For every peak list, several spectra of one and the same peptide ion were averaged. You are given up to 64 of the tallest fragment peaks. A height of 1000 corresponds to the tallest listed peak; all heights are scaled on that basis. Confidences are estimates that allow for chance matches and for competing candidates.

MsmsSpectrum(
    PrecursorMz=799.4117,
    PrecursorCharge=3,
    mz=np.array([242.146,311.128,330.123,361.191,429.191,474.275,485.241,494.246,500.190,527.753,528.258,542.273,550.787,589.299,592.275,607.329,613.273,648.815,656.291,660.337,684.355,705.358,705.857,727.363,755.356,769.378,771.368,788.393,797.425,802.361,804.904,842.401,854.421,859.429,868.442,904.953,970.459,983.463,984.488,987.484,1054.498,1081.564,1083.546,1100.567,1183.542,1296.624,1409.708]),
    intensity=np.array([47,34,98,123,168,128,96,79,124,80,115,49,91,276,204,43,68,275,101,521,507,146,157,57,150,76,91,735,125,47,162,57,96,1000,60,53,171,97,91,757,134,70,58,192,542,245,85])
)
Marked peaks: 361.191 -> y2 | 474.275 -> y3 | 589.299 -> y4 | 660.337 -> y5 | 788.393 -> y6 | 859.429 -> y7 | 987.484 -> y8 | 494.246 -> y8(2+) | 1100.567 -> y9 | 550.787 -> y9(2+) | 607.329 -> y10(2+) | 330.123 -> b3 | 429.191 -> b4 | 528.258 -> b5 | 684.355 -> b6 | 868.442 -> b8 | 983.463 -> b9 | 1054.498 -> b10 | 527.753 -> b10(2+) | 1183.542 -> b11 | 592.275 -> b11(2+) | 1296.624 -> b12 | 648.815 -> b12(2+) | 1409.708 -> b13 | 705.358 -> b13(2+) | 769.378 -> b14(2+) | 804.904 -> b15(2+) | 771.368 -> y6-17 | 842.401 -> y7-17 | 970.459 -> y8-17 | 485.241 -> y8-18(2+) | 1083.546 -> y9-17 | 542.273 -> y9-17(2+) | 242.146 -> internal LQ | 500.190 -> internal PSDAE | 613.273 -> internal PSDAEL | 705.857 -> b13(2+) 13C
Candidates: {"(ac)-ASEVVRPSDAELLQAQADIWR": "99%"}
Modifications: acetylation on the N-terminus | Elemental formula: C104H166N30O35 | Calculated mass: 2395.2132 Da | Explained intensity: 91%

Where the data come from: The sample is from Zea mays. Fragmented by CID.